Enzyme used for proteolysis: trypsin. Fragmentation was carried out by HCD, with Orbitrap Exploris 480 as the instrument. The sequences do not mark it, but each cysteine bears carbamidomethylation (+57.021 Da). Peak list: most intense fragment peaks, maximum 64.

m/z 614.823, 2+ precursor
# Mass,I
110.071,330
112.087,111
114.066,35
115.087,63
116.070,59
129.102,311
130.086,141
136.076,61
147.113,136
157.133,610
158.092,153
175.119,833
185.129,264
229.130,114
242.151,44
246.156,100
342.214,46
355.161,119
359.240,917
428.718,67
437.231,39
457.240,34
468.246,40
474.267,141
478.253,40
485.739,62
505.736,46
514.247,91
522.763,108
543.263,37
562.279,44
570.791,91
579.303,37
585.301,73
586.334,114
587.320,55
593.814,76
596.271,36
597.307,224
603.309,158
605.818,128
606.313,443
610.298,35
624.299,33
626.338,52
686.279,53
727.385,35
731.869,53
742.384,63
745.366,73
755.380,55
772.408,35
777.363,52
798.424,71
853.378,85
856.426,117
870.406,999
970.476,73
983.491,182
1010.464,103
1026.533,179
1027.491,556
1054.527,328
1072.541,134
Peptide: ALGNNREDLAR
Reliability: 99%
Modifications: none | Theoretical neutral mass: 1227.6320 Da | Matched intensity: 74% | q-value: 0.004 | Termini: one end was not made by the enzyme | Order not fixed by the main ion series: N5-R6
Interpreted peaks:
ion	m/z
immonium R-NH3	112.09
a(2)	157.13
y(1)-NH3	158.09
y(1)	175.12
b(2)	185.13
y(2)-NH3	229.13
b(3)	242.15
y(2)	246.16
y(3)-NH3	342.21
y(3)	359.24
y(7)-NH3++	428.72
y(7)++	437.23
y(4)-NH3	457.24
y(4)	474.27
y(8)-NH3++	485.74
y(9)-NH3++	514.25
y(9)++	522.76
y(10)-NH3++	570.79
y(10)++	579.30
y(5)-H2O	585.30
y(5)	603.31
parent-H2O++	605.82
parent-NH3++	606.31
b(6)	626.34
a(7)	727.39
y(6)-NH3	742.38
b(7)	755.38
b(8)-NH3	853.38
y(7)-NH3	856.43
b(8)	870.41
y(8)-NH3	970.48
b(9)	983.49
a(10)	1026.53
y(9)-NH3	1027.49
b(10)	1054.53